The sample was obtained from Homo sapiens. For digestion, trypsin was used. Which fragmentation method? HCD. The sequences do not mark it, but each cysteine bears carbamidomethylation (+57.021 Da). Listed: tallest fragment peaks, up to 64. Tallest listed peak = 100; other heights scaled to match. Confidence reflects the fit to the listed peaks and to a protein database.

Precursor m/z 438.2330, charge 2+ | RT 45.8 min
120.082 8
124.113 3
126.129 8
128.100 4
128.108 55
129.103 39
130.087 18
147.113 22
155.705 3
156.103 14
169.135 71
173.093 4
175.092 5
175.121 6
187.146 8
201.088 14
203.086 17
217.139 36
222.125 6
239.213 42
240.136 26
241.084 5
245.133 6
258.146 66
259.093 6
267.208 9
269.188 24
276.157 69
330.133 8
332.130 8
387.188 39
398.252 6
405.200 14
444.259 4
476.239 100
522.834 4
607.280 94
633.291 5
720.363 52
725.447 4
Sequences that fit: {"(ac)-LLMAEEK": "50%", "(ac)-LIMAEEK": "50%"}
Leucine and isoleucine cannot be told apart here.
Annotation, assuming the first: 147.11 (y1), 276.16 (y2), 405.20 (y3), 476.24 (y4), 607.28 (y5), 720.36 (y6), 156.10 (b1), 269.19 (b2), 129.10 (y1-H2O), 130.09 (y1-NH3), 258.15 (y2-H2O), 387.19 (y3-H2O), 128.11 (a1), 173.09 (internal AE-CO), 175.09 (internal MA-CO), 201.09 (internal AE), 203.09 (internal MA), 217.14 (internal LM-CO), 241.08 (internal EE-H2O), 245.13 (internal LM), 259.09 (internal EE), 330.13 (internal AEE), 332.13 (internal MAE)